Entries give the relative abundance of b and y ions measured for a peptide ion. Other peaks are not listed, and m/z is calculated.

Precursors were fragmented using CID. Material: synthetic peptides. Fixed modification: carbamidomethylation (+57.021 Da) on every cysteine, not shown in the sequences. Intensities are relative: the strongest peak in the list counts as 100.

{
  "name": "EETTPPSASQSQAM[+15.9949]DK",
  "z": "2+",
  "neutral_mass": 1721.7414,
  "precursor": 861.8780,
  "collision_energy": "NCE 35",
  "peak_list": [[259.092,1,"b2"],[262.140,1,"y2"],[360.140,1,"b3"],[409.175,1,"y3"],[461.188,2,"b4"],[480.212,1,"y4"],[491.219,1,"y9 2+"],[534.735,1,"y10 2+"],[558.241,1,"b5"],[583.261,1,"y11 2+"],[608.271,1,"y5"],[631.788,100,"y12 2+"],[655.293,1,"b6"],[682.312,7,"y13 2+"],[695.303,4,"y6"],[732.835,3,"y14 2+"],[742.325,1,"b7"],[797.357,1,"y15 2+"],[813.362,4,"b8"],[823.361,2,"y7"],[900.395,1,"b9"],[910.393,9,"y8"],[981.431,3,"y9"],[1028.453,1,"b10"],[1068.463,1,"y10"],[1115.485,1,"b11"],[1165.515,3,"y11"],[1243.544,1,"b12"],[1262.568,31,"y12"],[1314.581,1,"b13"],[1363.616,1,"y13"],[1461.616,1,"b14"],[1464.663,1,"y14"],[1576.643,1,"b15"]]
}

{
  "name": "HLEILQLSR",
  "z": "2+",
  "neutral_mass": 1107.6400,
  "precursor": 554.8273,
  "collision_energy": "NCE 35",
  "peak_list": [[175.119,1,"y1"],[247.142,1,"b4 2+"],[251.150,38,"b2"],[252.150,2,"y4 2+"],[262.151,2,"y2"],[365.235,1,"y6 2+"],[367.713,1,"b6 2+"],[375.235,3,"y3"],[380.193,6,"b3"],[424.255,1,"b7 2+"],[486.298,1,"y8 2+"],[493.277,9,"b4"],[503.294,8,"y4"],[606.361,5,"b5"],[616.378,17,"y5"],[729.462,24,"y6"],[734.420,4,"b6"],[847.504,3,"b7"],[858.504,100,"y7"],[934.536,2,"b8"],[971.588,25,"y8"]]
}

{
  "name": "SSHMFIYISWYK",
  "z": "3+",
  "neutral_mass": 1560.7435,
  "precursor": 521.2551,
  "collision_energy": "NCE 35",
  "peak_list": [[147.113,1,"y1"],[175.071,2,"b2"],[222.089,1,"b4 2+"],[292.147,6,"y4 2+"],[295.623,1,"b5 2+"],[310.176,12,"y2"],[312.130,2,"b3"],[348.689,16,"y5 2+"],[352.165,14,"b6 2+"],[430.221,31,"y6 2+"],[433.697,30,"b7 2+"],[443.171,4,"b4"],[490.239,35,"b8 2+"],[496.255,16,"y3"],[533.755,9,"b9 2+"],[560.297,2,"y8 2+"],[583.287,100,"y4"],[590.239,15,"b5"],[625.818,3,"y9 2+"],[626.795,3,"b10 2+"],[694.347,2,"y10 2+"],[696.372,83,"y5"],[703.323,28,"b6"],[708.326,4,"b11 2+"],[859.435,22,"y6"],[866.387,30,"b7"],[972.519,1,"y7"],[979.471,2,"b8"],[1066.503,1,"b9"],[1387.687,1,"y10"]]
}

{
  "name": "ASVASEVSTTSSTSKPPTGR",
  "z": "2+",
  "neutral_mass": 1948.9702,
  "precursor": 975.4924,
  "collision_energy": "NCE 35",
  "peak_list": [[329.182,1,"b4"],[333.188,1,"y3"],[416.214,1,"b5"],[430.241,4,"y4"],[509.270,5,"y10 2+"],[527.294,100,"y5"],[545.257,2,"b6"],[610.318,1,"y12 2+"],[644.325,3,"b7"],[653.833,1,"y13 2+"],[655.389,8,"y6"],[703.368,4,"y14 2+"],[712.349,1,"b15 2+"],[731.357,2,"b8"],[742.421,10,"y7"],[760.876,1,"b16 2+"],[767.889,2,"y15 2+"],[809.402,1,"b17 2+"],[811.405,7,"y16 2+"],[832.405,1,"b9"],[843.468,8,"y8"],[846.924,9,"y17 2+"],[896.458,4,"y18 2+"],[930.500,13,"y9"],[933.452,2,"b10"],[1017.532,20,"y10"],[1020.484,1,"b11"],[1107.516,1,"b12"],[1118.580,17,"y11"],[1208.564,1,"b13"],[1219.628,14,"y12"],[1295.596,2,"b14"],[1306.660,39,"y13"],[1405.728,13,"y14"],[1423.691,14,"b15"],[1520.744,2,"b16"],[1534.771,3,"y15"],[1617.797,1,"b17"],[1621.803,3,"y16"],[1692.840,1,"y17"],[1718.844,1,"b18"],[1775.866,1,"b19"]]
}

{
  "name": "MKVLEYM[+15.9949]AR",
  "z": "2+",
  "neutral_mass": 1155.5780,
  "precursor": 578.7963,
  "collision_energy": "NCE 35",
  "peak_list": [[175.119,1,"y1"],[246.156,2,"y2"],[260.143,27,"b2"],[278.631,1,"y4 2+"],[301.173,1,"b5 2+"],[343.152,1,"y5 2+"],[359.211,35,"b3"],[393.191,5,"y3"],[456.222,1,"b7 2+"],[472.295,15,"b4"],[491.740,1,"b8 2+"],[513.276,17,"y8 2+"],[556.255,36,"y4"],[601.338,15,"b5"],[685.297,39,"y5"],[764.401,3,"b6"],[798.381,87,"y6"],[897.450,100,"y7"],[911.437,2,"b7"],[982.474,2,"b8"],[1025.545,3,"y8"]]
}

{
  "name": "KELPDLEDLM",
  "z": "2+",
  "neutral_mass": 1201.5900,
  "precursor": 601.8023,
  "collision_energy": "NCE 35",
  "peak_list": [[258.145,4,"b2"],[263.142,9,"y2"],[292.158,1,"b5 2+"],[348.700,1,"b6 2+"],[371.229,79,"b3"],[378.169,12,"y3"],[413.221,1,"b7 2+"],[468.282,4,"b4"],[470.735,23,"b8 2+"],[507.212,21,"y4"],[527.277,81,"b9 2+"],[583.309,17,"b5"],[620.296,5,"y5"],[696.393,35,"b6"],[735.323,4,"y6"],[825.435,47,"b7"],[832.376,96,"y7"],[940.462,47,"b8"],[945.460,8,"y8"],[1053.546,100,"b9"],[1074.502,1,"y9"]]
}

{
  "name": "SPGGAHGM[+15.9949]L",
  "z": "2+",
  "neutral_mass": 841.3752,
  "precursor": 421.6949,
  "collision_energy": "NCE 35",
  "peak_list": [[132.102,2,"y1"],[185.092,18,"b2"],[237.112,1,"y4 2+"],[242.114,6,"b3"],[254.119,1,"b6 2+"],[279.137,3,"y2"],[282.630,1,"b7 2+"],[299.135,3,"b4"],[301.142,1,"y6 2+"],[329.652,17,"y7 2+"],[336.159,7,"y3"],[356.148,47,"b8 2+"],[370.172,3,"b5"],[378.179,100,"y8 2+"],[473.218,4,"y4"],[507.231,7,"b6"],[544.255,6,"y5"],[564.253,4,"b7"],[601.276,11,"y6"],[658.298,61,"y7"],[711.288,7,"b8"],[755.350,2,"y8"]]
}

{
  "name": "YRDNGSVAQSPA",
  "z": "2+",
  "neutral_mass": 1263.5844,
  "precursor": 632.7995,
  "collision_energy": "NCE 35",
  "peak_list": [[187.108,20,"y2"],[274.140,30,"y3"],[320.172,2,"b2"],[347.151,1,"b6 2+"],[402.198,5,"y4"],[432.204,1,"b8 2+"],[435.199,2,"b3"],[473.235,12,"y5"],[496.233,4,"b9 2+"],[539.749,25,"b10 2+"],[549.242,3,"b4"],[551.268,1,"y11 2+"],[572.304,5,"y6"],[588.276,16,"b11 2+"],[606.263,6,"b5"],[659.336,1,"y7"],[693.295,7,"b6"],[716.357,1,"y8"],[792.363,40,"b7"],[830.400,1,"y9"],[863.401,24,"b8"],[945.427,2,"y10"],[991.459,72,"b9"],[1078.491,100,"b10"],[1101.528,1,"y11"]]
}

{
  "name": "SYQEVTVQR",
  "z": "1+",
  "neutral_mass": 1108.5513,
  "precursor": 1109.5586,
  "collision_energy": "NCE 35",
  "peak_list": [[379.161,9,"b3"],[402.246,8,"y3"],[503.294,15,"y4"],[508.204,35,"b4"],[602.362,100,"y5"],[607.272,13,"b5"],[708.320,18,"b6"],[731.405,12,"y6"],[807.388,5,"b7"],[859.463,15,"y7"],[935.447,3,"b8"],[1022.527,6,"y8"]]
}

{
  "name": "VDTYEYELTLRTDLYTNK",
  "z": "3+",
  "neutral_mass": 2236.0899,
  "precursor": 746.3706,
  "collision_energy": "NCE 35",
  "peak_list": [[215.103,2,"b2"],[261.156,1,"y2"],[263.137,1,"y4 2+"],[316.150,3,"b3"],[319.679,1,"y5 2+"],[362.203,2,"y3"],[377.193,1,"y6 2+"],[479.214,2,"b4"],[505.767,6,"y8 2+"],[525.267,2,"y4"],[562.309,6,"y9 2+"],[608.256,7,"b5"],[612.833,13,"y10 2+"],[638.351,6,"y5"],[669.375,86,"y11 2+"],[692.343,12,"b11 2+"],[733.896,41,"y12 2+"],[753.378,3,"y6"],[771.320,2,"b6"],[800.380,4,"b13 2+"],[815.428,49,"y13 2+"],[854.425,10,"y7"],[879.949,71,"y14 2+"],[900.362,3,"b7"],[938.454,3,"b15 2+"],[1010.527,1,"y8"],[1012.005,100,"y16 2+"],[1013.446,8,"b8"],[1046.000,3,"b17 2+"],[1114.494,1,"b9"],[1123.611,1,"y9"],[1224.658,1,"y10"],[1337.742,1,"y11"],[1383.679,1,"b11"],[1758.891,1,"y14"]]
}